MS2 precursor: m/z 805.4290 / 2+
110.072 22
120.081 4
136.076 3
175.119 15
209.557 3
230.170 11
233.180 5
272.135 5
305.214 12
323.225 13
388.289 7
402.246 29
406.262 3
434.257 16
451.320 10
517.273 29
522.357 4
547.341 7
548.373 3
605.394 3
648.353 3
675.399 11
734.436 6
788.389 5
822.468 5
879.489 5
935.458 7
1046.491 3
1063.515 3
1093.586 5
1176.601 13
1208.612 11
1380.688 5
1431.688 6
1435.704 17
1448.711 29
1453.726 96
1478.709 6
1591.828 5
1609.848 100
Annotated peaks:
175.12  y1+
402.25  y3+
517.27  y4+
788.39  y7+
935.46  y8+
1063.52  y9+
1176.60  y10+
434.26  b1+
547.34  b2+
675.40  b3+
822.47  b4+
879.49  b5+
1093.59  b7+
1208.61  b8+
272.14  y2-NH3+
1046.49  y9-NH3+
406.26  a1+
1609.85  precursor+
120.08  F immonium
305.21  tag ion
Best hit: [TMTpro]-ELQFGVDDINR
Reliability: 99%
Could also be: none in contention
Calculated monoisotopic mass: 1608.8432 Da | Precursor mass error: +0.1 ppm | Explained intensity: 53% | Bond coverage: 8 of 10 | Source protein: Ankyrin-1 (ANK1, A0A9F5N2C5) | Position in protein: 1438-1448 | Taxon: Python bivittatus | Order taken from the database: V6-D7, I9-N10

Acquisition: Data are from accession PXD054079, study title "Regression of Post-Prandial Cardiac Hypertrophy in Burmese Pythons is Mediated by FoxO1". This one is from Python bivittatus. The sample: material: heart ventricle tissue; mixed: pooled feeding timepoints (TMT multiplex). Protease used: trypsin. Analysis was carried out on Q Exactive HF-X. The peak lists were processed by MaxQuant, which moves fragments of known charge to their 1+ m/z.